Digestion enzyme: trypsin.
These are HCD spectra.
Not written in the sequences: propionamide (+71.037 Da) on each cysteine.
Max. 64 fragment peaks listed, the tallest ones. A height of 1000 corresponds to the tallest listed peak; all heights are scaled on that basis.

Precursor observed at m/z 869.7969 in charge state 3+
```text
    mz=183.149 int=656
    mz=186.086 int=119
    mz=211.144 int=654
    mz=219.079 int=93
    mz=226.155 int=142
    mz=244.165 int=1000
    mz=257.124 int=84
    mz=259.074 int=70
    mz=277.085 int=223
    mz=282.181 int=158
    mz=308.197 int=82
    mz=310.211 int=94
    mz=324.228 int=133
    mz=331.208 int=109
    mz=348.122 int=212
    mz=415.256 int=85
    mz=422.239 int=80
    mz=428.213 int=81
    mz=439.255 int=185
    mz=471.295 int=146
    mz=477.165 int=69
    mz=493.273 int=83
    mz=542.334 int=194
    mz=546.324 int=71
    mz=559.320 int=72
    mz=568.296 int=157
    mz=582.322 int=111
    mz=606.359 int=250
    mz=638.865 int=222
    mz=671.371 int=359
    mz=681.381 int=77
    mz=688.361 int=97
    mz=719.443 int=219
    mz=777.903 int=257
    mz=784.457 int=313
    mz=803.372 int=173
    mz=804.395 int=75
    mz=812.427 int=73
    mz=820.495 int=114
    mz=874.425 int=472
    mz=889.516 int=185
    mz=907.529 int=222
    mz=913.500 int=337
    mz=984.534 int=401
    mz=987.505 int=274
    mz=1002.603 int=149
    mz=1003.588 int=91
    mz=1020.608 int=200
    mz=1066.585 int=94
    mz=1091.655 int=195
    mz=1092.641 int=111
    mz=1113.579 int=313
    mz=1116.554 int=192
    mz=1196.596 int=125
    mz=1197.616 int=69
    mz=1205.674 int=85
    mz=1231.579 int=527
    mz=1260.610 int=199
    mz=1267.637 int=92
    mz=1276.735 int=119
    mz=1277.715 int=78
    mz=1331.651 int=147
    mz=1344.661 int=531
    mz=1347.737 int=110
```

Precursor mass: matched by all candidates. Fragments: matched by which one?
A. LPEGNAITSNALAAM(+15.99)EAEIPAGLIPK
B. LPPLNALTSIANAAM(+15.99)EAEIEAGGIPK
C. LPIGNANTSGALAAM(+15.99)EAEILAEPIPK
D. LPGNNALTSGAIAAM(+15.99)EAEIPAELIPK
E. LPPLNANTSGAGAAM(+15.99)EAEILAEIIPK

Choice B (LPPLNALTSIANAAM(+15.99)EAEIEAGGIPK).

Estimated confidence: firm
Interpreted peaks:
* 244.165 = y2
* 183.149 = a2
* 211.144 = b2
* 984.534 = y10
* 671.371 = y7
* 913.500 = y9
* 784.457 = y8
* 1113.579 = y11
* 606.359 = b6
* 277.085 = int M(+15.99)E
* 907.529 = b9
* 719.443 = b7
* 348.122 = int AM(+15.99)E
* 1020.608 = b10
* 1260.610 = y12
* 1091.655 = b11
* 542.334 = y6
* 889.516 = b9-H2O
* 1002.603 = b10-H2O
* 1331.651 = y13
* 471.295 = y5
* 226.155 = y2-H2O
* 1276.735 = b13
* 186.086 = int NA
* 820.495 = b8
* 219.079 = int AM(+15.99)
* 1003.588 = b10-NH3
* 1205.674 = b12
* 415.256 = int LTSI
* 257.124 = int ANA
* 493.273 = int PPLNA
* 308.197 = b3
* 422.239 = int PPLN
* 259.074 = int M(+15.99)E-H2O
* 477.165 = int M(+15.99)EAE